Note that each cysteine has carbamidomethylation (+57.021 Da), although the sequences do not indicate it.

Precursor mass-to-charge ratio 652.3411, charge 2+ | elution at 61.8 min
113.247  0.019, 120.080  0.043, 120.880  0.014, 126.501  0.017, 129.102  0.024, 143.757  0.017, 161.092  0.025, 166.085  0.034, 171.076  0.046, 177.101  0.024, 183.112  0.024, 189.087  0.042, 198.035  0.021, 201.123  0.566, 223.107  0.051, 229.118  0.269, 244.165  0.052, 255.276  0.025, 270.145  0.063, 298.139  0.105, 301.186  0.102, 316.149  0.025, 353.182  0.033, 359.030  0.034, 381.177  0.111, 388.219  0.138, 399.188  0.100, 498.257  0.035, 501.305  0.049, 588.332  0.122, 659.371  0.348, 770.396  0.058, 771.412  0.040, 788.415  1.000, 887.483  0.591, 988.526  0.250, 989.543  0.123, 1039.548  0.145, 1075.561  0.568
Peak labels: 244.165 = y2 +PK, 301.186 = y3 +G, 388.219 = y4 +S, 501.305 = y5 +L, 588.332 = y6 +S, 659.371 = y7 +A, 788.415 = y8 +E, 887.483 = y9 +V, 988.526 = y10 +T, 1075.561 = y11 +S, 229.118 = b2 +DL, 316.149 = b3 +S, 129.102 = y1-H2O, 770.396 = y8-H2O, 298.139 = b3-H2O, 399.188 = b4-H2O, 498.257 = b5-H2O, 201.123 = a2, 161.092 = ST-CO internal, 171.076 = ST-H2O internal, 189.087 = ST internal
Rank 1: DLSTVEASLSGPK (very strong, 99%)
Backbone bonds with an ion: 10 of 12
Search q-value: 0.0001
Taxon: Staphylococcus aureus
Measured neutral mass: 1302.668 Da
Stretches of unproven order: D1-L2, P12-K13

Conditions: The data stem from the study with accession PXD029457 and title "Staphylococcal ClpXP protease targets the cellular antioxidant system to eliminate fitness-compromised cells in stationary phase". Sample origin: Staphylococcus aureus. The peptides result from digestion with trypsin. Acquired on Orbitrap Fusion Lumos.